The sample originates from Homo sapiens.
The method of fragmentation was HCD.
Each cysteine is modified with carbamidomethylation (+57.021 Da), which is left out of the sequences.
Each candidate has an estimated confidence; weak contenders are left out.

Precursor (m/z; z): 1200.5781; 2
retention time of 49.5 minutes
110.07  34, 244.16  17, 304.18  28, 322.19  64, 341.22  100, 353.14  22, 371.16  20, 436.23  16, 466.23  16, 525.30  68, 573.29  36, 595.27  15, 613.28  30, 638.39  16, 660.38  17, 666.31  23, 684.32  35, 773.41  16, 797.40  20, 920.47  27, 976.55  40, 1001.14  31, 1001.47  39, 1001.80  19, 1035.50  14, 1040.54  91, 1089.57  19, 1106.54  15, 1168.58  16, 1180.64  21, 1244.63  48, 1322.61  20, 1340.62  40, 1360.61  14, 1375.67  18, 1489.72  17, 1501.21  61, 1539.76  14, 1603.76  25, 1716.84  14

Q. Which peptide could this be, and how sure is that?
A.
1. PDGTLEALNNMGFPSAM[Oxidation]LPSPPK (very high)

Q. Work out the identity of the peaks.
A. 244.16 (y2); 341.22 (y3); 353.14 (b4-H2O); 371.16 (b4); 466.23 (b5-H2O); 525.30 (y5); 595.27 (b6-H2O); 613.28 (b6); 638.39 (y6); 666.31 (b7-H2O); 684.32 (b7); 797.40 (b8); 976.55 (y10-CH4SO); 1040.54 (y10); 1168.58 (prec-CH4SO 2+); 1180.64 (y12-CH4SO); 1244.63 (y12); 1360.61 (b13); 1375.67 (y13); 1489.72 (y14); 1539.76 (y15-CH4SO); 1603.76 (y15); 1716.84 (y16)

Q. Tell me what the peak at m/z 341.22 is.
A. At m/z 341.22 the ion is y3, which denotes the last 3 residues (PPK), charge 1+.